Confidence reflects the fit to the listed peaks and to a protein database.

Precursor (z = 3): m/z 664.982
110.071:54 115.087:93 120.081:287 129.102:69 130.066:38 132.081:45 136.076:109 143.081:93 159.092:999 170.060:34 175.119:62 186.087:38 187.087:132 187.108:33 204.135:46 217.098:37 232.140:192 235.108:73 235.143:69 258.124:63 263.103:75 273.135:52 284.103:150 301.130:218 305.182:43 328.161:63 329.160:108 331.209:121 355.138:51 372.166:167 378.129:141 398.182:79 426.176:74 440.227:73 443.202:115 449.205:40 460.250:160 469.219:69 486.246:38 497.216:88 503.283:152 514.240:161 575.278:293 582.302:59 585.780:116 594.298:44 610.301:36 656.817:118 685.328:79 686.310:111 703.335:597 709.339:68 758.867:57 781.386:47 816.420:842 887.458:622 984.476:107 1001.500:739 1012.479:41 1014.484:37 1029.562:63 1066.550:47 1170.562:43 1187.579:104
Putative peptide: FDDVVTNLGNHYDPTTGK
Assignment confidence: 90%
Molecular formula: C87H129N23O31
Monoisotopic mass: 1991.9225 Da
Intensity explained: 13%
Backbone bonds with an ion: 7 of 17
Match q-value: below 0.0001
Stretches of unproven order: F1-D2, T6-D13, P14-T15, G17-K18
Identified fragments: {"immonium H": 110.07, "immonium F": 120.08, "y1-H2O+": 129.10, "immonium Y": 136.08, "y2-NH3+": 187.11, "y2+": 204.14, "a2+": 235.11, "b2+": 263.10, "y3+": 305.18, "b3+": 378.13, "y5+": 503.28, "y13++": 709.34, "y14++": 758.87}
Apparently also in the isolation window: AAWNALQDEVGR (2+, m/z 665.33): b2+ 143.08, y1+ 175.12, y2+ 232.14, b3+ 329.16, y3+ 331.21, b4+ 443.20, y4+ 460.25, b5+ 514.24, y5+ 575.28, y6+ 703.34, y7+ 816.42, y8+ 887.46, y9+ 1001.50, y10+ 1187.58

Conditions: Biological source: Mus musculus. The sample: genotype: wild type; material: forebrain; extract: integral membrane fraction (carbonate-extracted); time: adult. Digestion of the proteins employed trypsin.